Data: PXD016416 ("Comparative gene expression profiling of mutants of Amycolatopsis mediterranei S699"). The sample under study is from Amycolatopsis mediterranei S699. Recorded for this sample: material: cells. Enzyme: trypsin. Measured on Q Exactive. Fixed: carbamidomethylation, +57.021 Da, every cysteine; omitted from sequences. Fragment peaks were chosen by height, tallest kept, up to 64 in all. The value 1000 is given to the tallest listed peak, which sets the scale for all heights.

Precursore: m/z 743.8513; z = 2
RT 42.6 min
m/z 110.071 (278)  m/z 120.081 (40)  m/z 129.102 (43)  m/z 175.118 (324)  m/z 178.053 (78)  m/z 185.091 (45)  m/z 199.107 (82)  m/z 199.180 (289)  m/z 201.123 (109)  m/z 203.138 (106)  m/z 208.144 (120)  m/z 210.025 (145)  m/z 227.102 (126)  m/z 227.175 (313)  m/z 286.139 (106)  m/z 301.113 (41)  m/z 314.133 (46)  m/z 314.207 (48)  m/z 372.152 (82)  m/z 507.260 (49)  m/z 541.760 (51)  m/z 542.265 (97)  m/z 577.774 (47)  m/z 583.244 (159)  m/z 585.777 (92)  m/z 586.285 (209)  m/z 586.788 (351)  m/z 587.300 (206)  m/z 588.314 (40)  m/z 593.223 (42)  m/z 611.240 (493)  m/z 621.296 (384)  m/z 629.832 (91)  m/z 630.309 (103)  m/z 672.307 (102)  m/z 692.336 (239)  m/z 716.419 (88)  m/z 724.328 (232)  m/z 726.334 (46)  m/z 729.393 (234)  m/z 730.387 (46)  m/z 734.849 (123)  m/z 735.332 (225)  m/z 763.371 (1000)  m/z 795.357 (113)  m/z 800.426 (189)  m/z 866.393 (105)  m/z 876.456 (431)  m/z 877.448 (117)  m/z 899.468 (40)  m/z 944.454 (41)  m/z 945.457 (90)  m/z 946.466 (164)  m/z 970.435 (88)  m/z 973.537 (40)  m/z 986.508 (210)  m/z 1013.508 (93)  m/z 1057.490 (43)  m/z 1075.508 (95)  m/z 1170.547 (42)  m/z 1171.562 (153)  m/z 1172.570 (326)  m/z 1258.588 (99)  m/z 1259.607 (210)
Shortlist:
1) [Acetyl]-TTDNHIAAPSFDR 99%
Modifications: acetylation on the N-terminus
Monoisotopic mass: 1485.6848 Da
Mass error: +2.2 ppm
Matched intensity: 46%
Cleavages seen: 6 of 12
Protein: PA containing protein (RAM_04395, A0A9R0U696)
Residues: 2-14
Protein's organism: Amycolatopsis mediterranei
Neutral mass: 1485.688 Da
Fragment assignments: 110.071 imm. H | 120.081 imm. F | 175.118 y1 | 185.091 internal PS | 227.102 b2-H2O | 507.260 y9++ | 583.244 a5 | 593.223 b5-H2O | 611.240 b5 | 621.296 y5 | 692.336 y6 | 724.328 b6 | 734.849 prec-H2O++ | 735.332 prec-NH3++ | 763.371 y7 | 795.357 b7 | 866.393 b8 | 876.456 y8 | 1013.508 y9